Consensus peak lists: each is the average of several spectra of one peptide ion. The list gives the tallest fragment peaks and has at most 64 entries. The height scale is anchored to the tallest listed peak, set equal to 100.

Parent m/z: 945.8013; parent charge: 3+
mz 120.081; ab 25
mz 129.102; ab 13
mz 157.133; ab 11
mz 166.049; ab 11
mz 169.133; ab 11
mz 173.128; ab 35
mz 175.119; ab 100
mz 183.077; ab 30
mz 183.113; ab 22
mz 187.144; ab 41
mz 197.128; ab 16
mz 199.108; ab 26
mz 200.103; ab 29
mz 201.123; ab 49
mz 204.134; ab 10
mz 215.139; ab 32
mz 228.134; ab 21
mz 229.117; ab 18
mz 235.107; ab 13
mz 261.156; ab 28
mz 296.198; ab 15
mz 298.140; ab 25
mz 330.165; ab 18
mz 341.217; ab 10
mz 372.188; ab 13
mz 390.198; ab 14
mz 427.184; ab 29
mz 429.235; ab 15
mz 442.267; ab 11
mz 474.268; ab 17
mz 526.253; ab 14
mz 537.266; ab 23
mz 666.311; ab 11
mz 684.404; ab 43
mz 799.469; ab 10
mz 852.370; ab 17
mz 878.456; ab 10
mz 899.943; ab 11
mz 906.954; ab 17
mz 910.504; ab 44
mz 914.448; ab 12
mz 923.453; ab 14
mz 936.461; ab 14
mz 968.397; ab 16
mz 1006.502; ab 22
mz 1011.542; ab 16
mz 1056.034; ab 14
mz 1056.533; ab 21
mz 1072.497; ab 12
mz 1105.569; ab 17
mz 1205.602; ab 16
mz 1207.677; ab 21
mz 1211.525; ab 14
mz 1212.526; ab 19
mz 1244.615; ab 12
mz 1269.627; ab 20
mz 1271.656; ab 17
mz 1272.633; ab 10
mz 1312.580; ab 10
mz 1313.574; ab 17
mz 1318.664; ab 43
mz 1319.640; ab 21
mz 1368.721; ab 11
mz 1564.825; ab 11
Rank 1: AQPEAEVVAQPESVV(diox)EETPEPVAIER
Est. probability: 0.90
Modified residues: dioxidation on V15; Theoretical neutral mass: 2834.3822 Da; Residues whose order the peaks leave open: A1-Q2, P3-E4, A5-E6, A9-Q10, P11-V15, P19-E20, P21-E25
Peak annotations: 175.119 y1+, 183.077 b2-NH3+, 200.103 b2+, 298.140 int PEA, 427.184 int PEAE, 526.253 int PEAEV, 684.404 y6+, 906.954 y16++, 910.504 y8+, 1006.502 y18++, 1011.542 y9+, 1056.034 y19++, 1056.533 y19++ iso1, 1105.569 y20++, 1205.602 y22++, 1269.627 y11+, 1318.664 y24++, 1319.640 b13-NH3+

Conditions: The specimen is from Escherichia coli. MS2 fragmentation method: HCD.